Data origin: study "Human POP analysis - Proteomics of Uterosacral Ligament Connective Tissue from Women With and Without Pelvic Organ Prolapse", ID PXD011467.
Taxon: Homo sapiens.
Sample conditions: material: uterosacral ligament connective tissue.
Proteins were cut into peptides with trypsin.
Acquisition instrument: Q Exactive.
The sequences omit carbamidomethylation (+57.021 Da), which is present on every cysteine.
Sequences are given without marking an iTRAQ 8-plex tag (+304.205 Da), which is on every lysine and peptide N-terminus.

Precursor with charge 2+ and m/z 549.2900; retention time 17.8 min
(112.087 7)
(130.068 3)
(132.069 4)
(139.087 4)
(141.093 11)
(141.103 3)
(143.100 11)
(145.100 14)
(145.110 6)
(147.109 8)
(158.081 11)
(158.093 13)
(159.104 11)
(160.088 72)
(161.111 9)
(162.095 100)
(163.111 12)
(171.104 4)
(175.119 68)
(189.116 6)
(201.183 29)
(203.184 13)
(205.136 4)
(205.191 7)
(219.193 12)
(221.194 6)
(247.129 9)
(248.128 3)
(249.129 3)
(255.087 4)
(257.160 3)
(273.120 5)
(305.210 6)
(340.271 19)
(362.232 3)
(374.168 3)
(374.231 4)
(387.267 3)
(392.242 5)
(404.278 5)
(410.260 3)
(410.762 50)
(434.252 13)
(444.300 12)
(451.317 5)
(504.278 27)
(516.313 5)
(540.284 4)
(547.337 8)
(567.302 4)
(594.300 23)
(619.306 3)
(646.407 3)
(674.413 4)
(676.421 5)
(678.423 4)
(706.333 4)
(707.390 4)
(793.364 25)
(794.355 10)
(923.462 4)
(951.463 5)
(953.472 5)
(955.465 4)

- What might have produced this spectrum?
  SSDLTDR
Match confidence: 98%
Other candidates: n/a

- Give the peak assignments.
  {"175.119": "y1 +R", "504.278": "y4 +LTD", "619.306": "y5 +D", "706.333": "y6 +S", "392.242": "b1 +S", "594.300": "b3 +SD", "707.390": "b4 +L", "923.462": "b6 +TD", "158.093": "y1-NH3", "273.120": "y2-NH3", "374.168": "y3-NH3", "540.284": "parent-H2O++", "112.087": "immonium R-NH3"}

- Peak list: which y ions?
  y1, y4, y5 and y6.

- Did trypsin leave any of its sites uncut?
  The peptide contains none.